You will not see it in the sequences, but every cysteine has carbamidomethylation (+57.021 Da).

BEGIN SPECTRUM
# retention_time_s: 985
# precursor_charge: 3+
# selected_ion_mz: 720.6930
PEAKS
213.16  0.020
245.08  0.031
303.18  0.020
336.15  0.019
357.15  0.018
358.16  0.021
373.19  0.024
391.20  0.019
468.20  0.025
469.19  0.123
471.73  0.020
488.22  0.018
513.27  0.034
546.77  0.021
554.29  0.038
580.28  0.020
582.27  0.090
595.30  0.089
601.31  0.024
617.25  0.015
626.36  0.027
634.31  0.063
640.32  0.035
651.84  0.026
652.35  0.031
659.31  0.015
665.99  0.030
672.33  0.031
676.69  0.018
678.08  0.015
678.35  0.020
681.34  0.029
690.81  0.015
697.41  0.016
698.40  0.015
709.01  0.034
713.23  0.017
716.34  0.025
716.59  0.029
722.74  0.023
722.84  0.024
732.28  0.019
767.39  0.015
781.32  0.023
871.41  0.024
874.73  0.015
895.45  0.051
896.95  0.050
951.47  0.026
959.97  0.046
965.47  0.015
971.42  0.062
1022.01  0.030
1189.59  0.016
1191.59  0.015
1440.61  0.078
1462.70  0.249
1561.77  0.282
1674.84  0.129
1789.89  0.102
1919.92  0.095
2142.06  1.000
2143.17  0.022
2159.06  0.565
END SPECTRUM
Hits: {"QLEDIVCIPHEEAIHASAK": "99%"}
Mods: only the fixed ones
Molecular formula: C93H150N26O31S
Calculated mass: 2159.0681 Da
Share of listed intensity explained: 37%
Backbone bonds with an ion: 11 of 18
From protein: Elongation factor 4 (lepA, B2UQX7)
Residues: 148-166
Taxon: Akkermansia muciniphila
Measured neutral mass: 2159.057 Da
Order not fixed by the main ion series: Q1-L2, H10-E12, H15-K19
Peak labels:
- y5, 513.27
- y6, 626.36
- y7, 697.41
- y10++, 546.77
- y11, 1189.59
- y11++, 595.30
- y12++, 651.84
- y13, 1462.70
- y14, 1561.77
- y15, 1674.84
- y16, 1789.89
- y16++, 895.45
- y17++, 959.97
- y17+++, 640.32
- y13-H2O++, 722.84
- y17-NH3++, 951.47
- b4-H2O, 468.20
- b4-NH3, 469.19
- b5-NH3, 582.27
- b6-NH3, 681.34
- b11-NH3++, 659.31
- internal LED, 358.16
- internal IVC, 373.19
- y12++ iso1, 652.35

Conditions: Sample origin: Akkermansia muciniphila ATCC BAA-835. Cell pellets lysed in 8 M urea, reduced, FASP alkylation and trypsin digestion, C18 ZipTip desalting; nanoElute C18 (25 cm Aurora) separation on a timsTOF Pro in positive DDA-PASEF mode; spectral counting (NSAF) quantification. Digestion protease: trypsin. Tandem mass spectra were obtained on timsTOF Pro.